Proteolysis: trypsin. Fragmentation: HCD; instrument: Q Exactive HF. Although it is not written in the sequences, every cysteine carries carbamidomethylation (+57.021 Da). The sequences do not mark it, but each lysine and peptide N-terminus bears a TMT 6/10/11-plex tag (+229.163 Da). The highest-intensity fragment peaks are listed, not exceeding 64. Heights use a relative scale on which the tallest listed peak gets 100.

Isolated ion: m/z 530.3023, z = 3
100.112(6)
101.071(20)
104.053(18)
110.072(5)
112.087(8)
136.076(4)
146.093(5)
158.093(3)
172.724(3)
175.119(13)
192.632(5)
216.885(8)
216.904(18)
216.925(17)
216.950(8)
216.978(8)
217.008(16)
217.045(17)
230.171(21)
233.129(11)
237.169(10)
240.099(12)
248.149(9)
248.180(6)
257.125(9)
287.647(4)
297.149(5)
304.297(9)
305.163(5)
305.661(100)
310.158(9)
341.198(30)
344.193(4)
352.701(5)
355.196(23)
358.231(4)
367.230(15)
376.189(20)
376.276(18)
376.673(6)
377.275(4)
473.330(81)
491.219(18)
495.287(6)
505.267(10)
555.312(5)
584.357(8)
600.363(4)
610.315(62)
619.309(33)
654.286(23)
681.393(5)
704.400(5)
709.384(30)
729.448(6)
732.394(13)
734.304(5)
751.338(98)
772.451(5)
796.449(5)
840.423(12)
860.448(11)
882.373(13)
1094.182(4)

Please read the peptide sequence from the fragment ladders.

The precursor at m/z 530.3023, charge 3+, has a neutral mass of 1587.885 Da.

y series from the C-terminal end, starting value H2O + H+ (19.018):
y1 376.276: +357.258 = K(+229.16)
y2 473.330: +97.054 = P
y4 729.448: +256.118 = possibly Q + Q
What is left from the last y ion to MH+: 859.44 = residues left unassigned

b-ion ladder, read starting at the N-terminus, from a single proton (1.007):
b1 358.231: +357.224 = Q with the terminal +229.16
b2 505.267: +147.036 = M(+15.99)
b3 619.309: +114.042 = N
b4 732.394: +113.085 = L/I
b5 860.448: +128.054 = Q

That gives QM[Oxidation]NLQ<gap 256.118>PK; these steps do not settle the rest. L = Leu or Ile.

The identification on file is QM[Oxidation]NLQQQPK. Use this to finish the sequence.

QQ weighs 256.117, for the gap of 256.118.
Whole peptide: calculated 1587.881 Da, measured 1587.885.

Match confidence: high
Fragment ions: 101.071 is immonium Q, 104.053 is immonium M, 230.171 is cleaved tag, 237.169 is y2^2, 358.231 is b1, 376.276 is y1, 473.330 is y2, 505.267 is b2, 555.312 is b3-CH4SO, 584.357 is y3-NH3, 619.309 is b3, 704.400 is a4, 729.448 is y4, 732.394 is b4, 796.449 is b5-CH4SO, 860.448 is b5